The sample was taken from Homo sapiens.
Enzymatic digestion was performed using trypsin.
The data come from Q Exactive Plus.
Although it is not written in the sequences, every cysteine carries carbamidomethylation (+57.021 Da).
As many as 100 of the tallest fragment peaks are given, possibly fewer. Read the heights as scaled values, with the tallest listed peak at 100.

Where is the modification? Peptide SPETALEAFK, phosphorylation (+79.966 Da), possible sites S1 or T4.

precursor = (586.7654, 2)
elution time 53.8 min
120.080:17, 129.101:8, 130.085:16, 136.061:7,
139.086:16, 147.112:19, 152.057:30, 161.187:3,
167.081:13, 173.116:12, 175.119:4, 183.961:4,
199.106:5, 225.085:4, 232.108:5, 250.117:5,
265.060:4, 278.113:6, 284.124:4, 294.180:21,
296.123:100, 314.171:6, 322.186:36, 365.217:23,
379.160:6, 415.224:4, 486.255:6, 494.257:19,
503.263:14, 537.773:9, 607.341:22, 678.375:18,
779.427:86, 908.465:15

With the modification on S1 there is a fit to y9++ at 503.263, y7 at 779.427 and y8 at 908.465; with it on T4 there is not. So it is S1: S[+79.9663]PETALEAFK.

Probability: 99%
Explained peaks: immonium F 120.080, y1-H2O 129.101, y1-NH3 130.085, y1 147.112, b2-H3PO4 167.081, b2 265.060, y2 294.180, b3-H3PO4 296.123, internal-ALE 314.171, y3 365.217, y4 494.257, y9++ 503.263, prec-H3PO4++ 537.773, y5 607.341, y6 678.375, y7 779.427, y8 908.465